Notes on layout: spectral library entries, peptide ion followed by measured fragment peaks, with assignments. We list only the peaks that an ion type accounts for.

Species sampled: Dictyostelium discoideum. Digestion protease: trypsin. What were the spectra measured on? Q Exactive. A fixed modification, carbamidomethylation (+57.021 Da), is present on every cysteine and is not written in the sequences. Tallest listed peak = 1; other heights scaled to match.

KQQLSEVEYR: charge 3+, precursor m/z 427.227
101.071: 0.05 <immonium Q>
102.055: 0.34 <immonium E>
136.075: 0.07 <immonium Y>
158.092: 0.12 <y1-17>
175.119: 0.32 <y1>
183.113: 0.15 <int(LS-18)>
189.086: 0.06 <int(SE-28)>
199.071: 0.18 <int(SE-18)>
201.122: 0.11 <int(LS)>
217.082: 0.10 <int(SE)>
225.111: 0.09 <y3-18^2+>
229.118: 0.06 <int(EV)>
239.149: 0.04 <b2-18>
240.134: 0.07 <b2-17>
242.148: 0.06 <int(QL)>
257.125: 0.06 <int(QQ)>
257.160: 0.12 <b2>
284.658: 0.07 <b5-17^2+>
293.171: 0.07 <b5^2+>
321.155: 0.15 <y2-17>
338.182: 0.97 <y2>
367.209: 0.09 <b3-18>
368.193: 0.18 <b3-17>
385.220: 0.43 <b3>
449.214: 0.19 <y3-18>
467.225: 1.00 <y3>
481.276: 0.09 <b4-17>
498.303: 0.20 <b4>
566.293: 0.67 <y4>
585.334: 0.10 <b5>
677.327: 0.21 <y5-18>
695.335: 0.41 <y5>
714.375: 0.23 <b6>
764.357: 0.06 <y6-18>
782.366: 0.18 <y6>
Posterior probability: 99%